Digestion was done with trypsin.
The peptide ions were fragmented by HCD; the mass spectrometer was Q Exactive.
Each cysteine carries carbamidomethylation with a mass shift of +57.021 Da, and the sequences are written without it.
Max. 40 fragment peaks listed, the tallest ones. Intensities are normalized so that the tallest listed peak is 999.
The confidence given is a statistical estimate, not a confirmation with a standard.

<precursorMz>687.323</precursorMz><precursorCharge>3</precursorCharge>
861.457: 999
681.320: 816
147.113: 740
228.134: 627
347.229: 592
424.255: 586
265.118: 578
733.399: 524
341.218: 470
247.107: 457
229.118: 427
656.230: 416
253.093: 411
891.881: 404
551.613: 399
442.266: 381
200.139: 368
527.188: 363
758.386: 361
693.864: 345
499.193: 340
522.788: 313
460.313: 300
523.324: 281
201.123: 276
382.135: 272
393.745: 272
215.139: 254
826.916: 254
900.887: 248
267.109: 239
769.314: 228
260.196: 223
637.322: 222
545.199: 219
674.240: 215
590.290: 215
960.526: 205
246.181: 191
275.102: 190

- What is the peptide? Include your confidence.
  EYDHEINDEELREQIK
Estimated confidence: 0.99

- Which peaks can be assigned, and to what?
  y1 = 147.113, y2 = 260.196, y6++ = 393.745, y8++ = 522.788, y10++ = 637.322, y11++ = 693.864, y12++ = 758.386, y13++ = 826.916, y13+++ = 551.613, b4 = 545.199, b5 = 674.240, b14++ = 900.887, b2-H2O = 275.102, b4-H2O = 527.188, b5-H2O = 656.230, b6-H2O = 769.314, b14-H2O++ = 891.881, a2 = 265.118, precursor-H2O+++ = 681.320, int IN-CO = 200.139, int IN = 228.134, int DH = 253.093, int HE = 267.109, int DHE = 382.135